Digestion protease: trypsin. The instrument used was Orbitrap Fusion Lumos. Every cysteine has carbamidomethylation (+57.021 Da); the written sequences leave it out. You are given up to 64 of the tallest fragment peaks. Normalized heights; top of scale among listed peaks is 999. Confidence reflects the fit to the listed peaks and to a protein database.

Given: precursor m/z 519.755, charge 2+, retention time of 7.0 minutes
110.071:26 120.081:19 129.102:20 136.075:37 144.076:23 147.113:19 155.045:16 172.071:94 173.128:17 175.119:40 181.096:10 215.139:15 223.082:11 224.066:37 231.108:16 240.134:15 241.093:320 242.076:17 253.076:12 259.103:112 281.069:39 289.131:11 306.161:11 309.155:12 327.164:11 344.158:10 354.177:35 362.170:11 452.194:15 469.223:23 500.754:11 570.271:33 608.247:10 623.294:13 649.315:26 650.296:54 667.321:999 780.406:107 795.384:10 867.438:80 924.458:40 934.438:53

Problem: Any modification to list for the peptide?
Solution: Nope.

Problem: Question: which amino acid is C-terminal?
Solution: Arginine, symbol R.

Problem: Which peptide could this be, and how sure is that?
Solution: NGSIPTYMR [0.99]

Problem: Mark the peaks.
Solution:
ion	m/z
y1	175.12
y2	306.16
y3	469.22
y4	570.27
y5	667.32
y6	780.41
y7	867.44
y8	924.46
b2	172.07
b3	259.10
y2-NH3	289.13
y3-NH3	452.19
y5-H2O	649.32
y5-NH3	650.30
b2-NH3	155.05
b3-H2O	241.09
b3-NH3	242.08
b4-H2O	354.18
a2	144.08
a3	231.11
PTY-H2O internal	344.16
PTY internal	362.17
immonium Y	136.08

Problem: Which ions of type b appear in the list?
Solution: b2 and b3.